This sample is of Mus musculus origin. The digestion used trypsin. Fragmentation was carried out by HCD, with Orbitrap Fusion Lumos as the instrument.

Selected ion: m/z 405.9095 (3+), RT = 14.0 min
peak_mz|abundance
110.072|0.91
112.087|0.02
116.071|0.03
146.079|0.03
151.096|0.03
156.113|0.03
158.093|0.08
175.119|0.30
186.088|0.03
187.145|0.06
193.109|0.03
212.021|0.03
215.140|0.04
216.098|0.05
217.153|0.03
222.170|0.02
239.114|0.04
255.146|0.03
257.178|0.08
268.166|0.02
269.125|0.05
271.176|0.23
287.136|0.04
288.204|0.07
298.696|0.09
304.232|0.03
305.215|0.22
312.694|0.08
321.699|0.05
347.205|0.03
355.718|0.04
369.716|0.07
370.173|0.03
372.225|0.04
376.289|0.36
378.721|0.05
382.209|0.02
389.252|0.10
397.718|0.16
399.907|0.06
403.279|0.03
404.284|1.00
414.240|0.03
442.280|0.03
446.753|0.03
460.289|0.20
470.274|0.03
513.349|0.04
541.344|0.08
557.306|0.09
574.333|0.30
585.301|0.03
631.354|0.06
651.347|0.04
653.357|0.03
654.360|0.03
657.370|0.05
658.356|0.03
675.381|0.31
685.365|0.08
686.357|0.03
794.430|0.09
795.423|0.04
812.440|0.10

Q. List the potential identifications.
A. (tmtpro)-VHTNATIR [confident]

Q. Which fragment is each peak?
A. 110.072 (immonium H) | 112.087 (immonium R-NH3) | 158.093 (y1-NH3) | 175.119 (y1) | 186.088 (int(NA)) | 187.145 (int(TI-CO)) | 215.140 (int(TI)) | 216.098 (int(TN)) | 239.114 (int(HT)) | 269.125 (int(TNA-H2O)) | 271.176 (b2^2) | 287.136 (int(TNA)) | 288.204 (y2) | 305.215 (whole tag) | 312.694 (b3-H2O^2) | 321.699 (b3^2) | 369.716 (b4-H2O^2) | 372.225 (y3-NH3) | 376.289 (a1) | 378.721 (b4^2) | 389.252 (y3) | 397.718 (y7-H2O^2) | 399.907 (parent-H2O^3) | 404.284 (b1) | 414.240 (b5^2) | 442.280 (y4-H2O) | 460.289 (y4) | 513.349 (a2) | 541.344 (b2) | 557.306 (y5-NH3) | 574.333 (y5) | 657.370 (y6-H2O) | 658.356 (y6-NH3) | 675.381 (y6) | 794.430 (y7-H2O) | 812.440 (y7)

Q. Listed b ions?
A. b1, b2, b3, b4 and b5.